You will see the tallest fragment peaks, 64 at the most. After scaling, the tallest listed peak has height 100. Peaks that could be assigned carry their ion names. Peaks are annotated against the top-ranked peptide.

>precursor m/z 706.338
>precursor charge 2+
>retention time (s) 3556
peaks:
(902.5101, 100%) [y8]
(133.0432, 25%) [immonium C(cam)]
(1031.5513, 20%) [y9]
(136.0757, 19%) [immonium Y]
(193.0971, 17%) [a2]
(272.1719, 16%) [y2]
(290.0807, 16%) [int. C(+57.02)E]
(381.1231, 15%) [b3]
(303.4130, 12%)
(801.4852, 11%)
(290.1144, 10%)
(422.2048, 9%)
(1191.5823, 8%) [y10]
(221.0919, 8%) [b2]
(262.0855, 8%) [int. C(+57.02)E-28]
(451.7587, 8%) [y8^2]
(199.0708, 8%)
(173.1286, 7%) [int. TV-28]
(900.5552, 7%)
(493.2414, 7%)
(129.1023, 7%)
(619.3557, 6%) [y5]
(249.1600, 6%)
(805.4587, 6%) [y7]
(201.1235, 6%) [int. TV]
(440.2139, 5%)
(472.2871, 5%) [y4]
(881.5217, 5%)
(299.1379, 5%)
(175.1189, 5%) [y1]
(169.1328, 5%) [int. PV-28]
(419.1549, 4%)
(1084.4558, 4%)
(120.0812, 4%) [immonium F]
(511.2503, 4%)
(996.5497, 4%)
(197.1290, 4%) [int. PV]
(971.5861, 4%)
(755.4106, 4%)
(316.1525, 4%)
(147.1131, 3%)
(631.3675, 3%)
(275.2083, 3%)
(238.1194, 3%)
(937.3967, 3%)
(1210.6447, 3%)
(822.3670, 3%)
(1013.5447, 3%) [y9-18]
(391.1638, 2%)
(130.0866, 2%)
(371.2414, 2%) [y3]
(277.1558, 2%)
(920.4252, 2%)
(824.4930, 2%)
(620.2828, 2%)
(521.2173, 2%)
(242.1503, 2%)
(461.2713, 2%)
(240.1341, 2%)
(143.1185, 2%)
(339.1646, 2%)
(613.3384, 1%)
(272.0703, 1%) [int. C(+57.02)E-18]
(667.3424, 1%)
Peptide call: GYC(+57.02)EPVSFTVPR
Estimated probability: 0.99
Other possibilities: none close
Modified residues: carbamidomethylation on C3 | Calculated monoisotopic mass: 1410.6602 Da | Share of listed intensity explained: 65% | Bond coverage: 9 of 11 | Species: Stylophora pistillata

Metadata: In terms of species, the sample is from Stylophora pistillata. Recorded for this sample: material: whole body tissue; treatment: seawater pCO2 ~480 ppm (control); time: 62 days; medium: seawater at 28 C; method: Q Exactive HF, label-free. Proteins were cut into peptides with trypsin. Peptides were fragmented with HCD.